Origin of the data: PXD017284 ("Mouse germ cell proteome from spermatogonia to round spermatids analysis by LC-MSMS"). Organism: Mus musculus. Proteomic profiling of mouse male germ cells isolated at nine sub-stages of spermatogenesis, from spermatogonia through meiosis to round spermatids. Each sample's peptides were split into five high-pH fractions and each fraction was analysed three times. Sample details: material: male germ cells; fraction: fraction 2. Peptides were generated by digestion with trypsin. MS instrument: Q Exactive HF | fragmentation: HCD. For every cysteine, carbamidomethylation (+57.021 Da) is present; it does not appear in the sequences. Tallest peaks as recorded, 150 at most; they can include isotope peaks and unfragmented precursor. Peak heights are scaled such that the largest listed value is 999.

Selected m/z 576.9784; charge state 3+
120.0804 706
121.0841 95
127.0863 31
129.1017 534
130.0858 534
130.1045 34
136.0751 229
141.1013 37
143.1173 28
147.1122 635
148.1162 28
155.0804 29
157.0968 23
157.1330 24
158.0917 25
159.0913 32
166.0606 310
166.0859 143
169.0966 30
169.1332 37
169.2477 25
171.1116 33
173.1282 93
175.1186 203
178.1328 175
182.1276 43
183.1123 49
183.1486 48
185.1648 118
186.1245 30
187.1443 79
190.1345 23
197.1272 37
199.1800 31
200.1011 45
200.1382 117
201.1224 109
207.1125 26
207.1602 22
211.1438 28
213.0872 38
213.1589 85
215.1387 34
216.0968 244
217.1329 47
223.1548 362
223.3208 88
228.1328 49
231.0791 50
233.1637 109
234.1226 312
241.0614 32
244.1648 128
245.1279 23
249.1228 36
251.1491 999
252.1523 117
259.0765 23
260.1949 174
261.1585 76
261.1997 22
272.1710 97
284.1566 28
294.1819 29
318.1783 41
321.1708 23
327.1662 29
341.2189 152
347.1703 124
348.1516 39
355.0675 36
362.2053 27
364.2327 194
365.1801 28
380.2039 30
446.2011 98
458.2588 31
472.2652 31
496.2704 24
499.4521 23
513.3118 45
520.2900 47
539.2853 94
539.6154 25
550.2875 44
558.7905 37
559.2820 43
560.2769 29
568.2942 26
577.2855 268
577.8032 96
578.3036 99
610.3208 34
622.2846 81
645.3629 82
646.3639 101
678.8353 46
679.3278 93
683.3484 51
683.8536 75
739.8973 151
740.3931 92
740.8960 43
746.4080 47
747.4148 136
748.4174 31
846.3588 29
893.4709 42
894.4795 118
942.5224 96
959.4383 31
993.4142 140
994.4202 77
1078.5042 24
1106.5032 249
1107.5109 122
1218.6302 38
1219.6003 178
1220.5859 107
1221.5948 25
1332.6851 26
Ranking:
* LHLFSSEQREEIIK (99%)
Modified residues: none; Chemical formula: C77H125N21O24; Monoisotopic mass: 1727.9206 Da; Mass error: -4.2 ppm; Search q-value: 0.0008; Protein: DnaJ heat shock protein family (Hsp40) member C13 (Dnajc13, D4AFX7); Position in protein: 179-192; Protein's organism: Mus musculus; Precursor neutral mass: 1727.913 Da; Order taken from the database: S5-E7, Q8-E11
Labelled peaks: {"120.0804": "imm(F)", "121.0841": "imm(F) isotope", "129.1017": "y(1)-H2O", "130.0858": "y(1)-NH3", "130.1045": "y(1)-H2O isotope", "147.1122": "y(1)", "148.1162": "y(1) isotope", "187.1443": "y(3)++", "223.1548": "a(2)", "251.1491": "b(2)", "252.1523": "b(2) isotope", "260.1949": "y(2)", "261.1997": "y(2) isotope", "364.2327": "b(3)", "458.2588": "y(7)++", "539.2853": "y(13)+++", "539.6154": "y(13)+++ isotope", "678.8353": "b(11)++", "683.3484": "y(11)++", "683.8536": "y(11)++ isotope", "739.8973": "y(12)++", "740.3931": "y(12)++ isotope", "740.8960": "y(12)++ 2nd isotope", "1218.6302": "y(10)"}